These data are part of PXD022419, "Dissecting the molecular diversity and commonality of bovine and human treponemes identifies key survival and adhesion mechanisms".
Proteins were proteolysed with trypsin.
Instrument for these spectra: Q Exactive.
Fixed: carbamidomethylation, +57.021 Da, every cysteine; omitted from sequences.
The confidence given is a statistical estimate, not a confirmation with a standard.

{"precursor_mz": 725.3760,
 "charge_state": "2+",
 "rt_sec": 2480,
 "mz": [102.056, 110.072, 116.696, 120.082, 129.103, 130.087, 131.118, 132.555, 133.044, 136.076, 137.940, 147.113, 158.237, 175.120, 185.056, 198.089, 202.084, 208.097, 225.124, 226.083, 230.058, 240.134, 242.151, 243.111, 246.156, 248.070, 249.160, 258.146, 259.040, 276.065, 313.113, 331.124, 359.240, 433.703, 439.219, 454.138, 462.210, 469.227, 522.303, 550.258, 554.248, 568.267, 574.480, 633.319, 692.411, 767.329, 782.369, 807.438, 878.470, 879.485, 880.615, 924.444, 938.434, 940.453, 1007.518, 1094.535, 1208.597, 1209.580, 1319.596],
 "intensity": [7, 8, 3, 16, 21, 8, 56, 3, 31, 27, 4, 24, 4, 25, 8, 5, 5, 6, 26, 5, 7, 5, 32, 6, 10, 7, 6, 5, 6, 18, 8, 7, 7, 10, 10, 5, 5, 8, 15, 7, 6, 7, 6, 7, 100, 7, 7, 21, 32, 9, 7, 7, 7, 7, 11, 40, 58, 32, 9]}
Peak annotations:
y1 +R 175.120
y2 +A 246.156
y3 +I 359.240
y4 +Y 522.303
y6 +GI 692.411
y7 +D 807.438
y8 +A 878.470
y9 +E 1007.518
y10 +S 1094.535
y11 +N 1208.597
b2 +LQ 242.151
b2-NH3 225.124
internal NS 202.084
internal QN 243.111
internal NSE-H2O 313.113
internal NSE 331.124
imm(E) 102.056
imm(Y) 136.076
Assignment: LQNSEADGIYIAR (0.99)
Modified residues: none
Elemental formula: C62H100N18O22
Error: +7.9 ppm
Bonds covered: 10 of 12
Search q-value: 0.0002
Source protein: ABC3 transporter permease protein domain-containing protein (HMPREF9195_01718, A0AA87NQ99)
Residues: 224-236
Precursor neutral mass: 1448.737 Da
Stretches of unproven order: L1-Q2, G8-I9